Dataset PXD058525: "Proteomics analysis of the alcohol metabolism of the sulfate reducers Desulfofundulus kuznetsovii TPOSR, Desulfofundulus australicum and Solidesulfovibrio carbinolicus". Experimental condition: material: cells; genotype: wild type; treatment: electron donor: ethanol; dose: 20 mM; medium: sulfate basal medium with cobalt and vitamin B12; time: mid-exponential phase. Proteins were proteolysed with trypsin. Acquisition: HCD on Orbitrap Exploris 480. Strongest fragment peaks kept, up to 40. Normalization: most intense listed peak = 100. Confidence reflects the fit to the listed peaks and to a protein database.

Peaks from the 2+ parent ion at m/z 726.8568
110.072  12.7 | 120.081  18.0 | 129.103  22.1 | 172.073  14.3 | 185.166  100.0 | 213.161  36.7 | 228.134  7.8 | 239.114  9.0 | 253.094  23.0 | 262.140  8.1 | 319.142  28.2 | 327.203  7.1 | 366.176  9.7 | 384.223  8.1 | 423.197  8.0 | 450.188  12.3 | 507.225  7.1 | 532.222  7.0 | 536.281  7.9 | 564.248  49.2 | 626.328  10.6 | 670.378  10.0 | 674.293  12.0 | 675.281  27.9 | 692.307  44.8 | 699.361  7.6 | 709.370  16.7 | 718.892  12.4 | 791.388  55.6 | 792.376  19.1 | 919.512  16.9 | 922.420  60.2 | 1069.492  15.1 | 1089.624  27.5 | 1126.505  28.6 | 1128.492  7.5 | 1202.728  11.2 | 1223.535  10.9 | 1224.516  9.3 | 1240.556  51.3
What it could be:
1. VINGFMVQGGGMDK | 0.99
Modified residues: none
Calculated monoisotopic mass: 1451.6901 Da
Mass error: +6.2 ppm
Share of listed intensity explained: 72%
Observed mass: 1451.699 Da
Stretches of unproven order: V1-I2, G10-M12, D13-K14
Identified fragments:
120.081: imm(F)
129.103: y1-18
172.073: internal NG
185.166: a2
213.161: b2
228.134: internal IN
262.140: y2
319.142: internal NGF
327.203: b3
384.223: b4
507.225: y5
564.248: y6
674.293: y7-18
675.281: y7-17
692.307: y7
791.388: y8
922.420: y9
1069.492: y10
1126.505: y11
1223.535: y12-17
1240.556: y12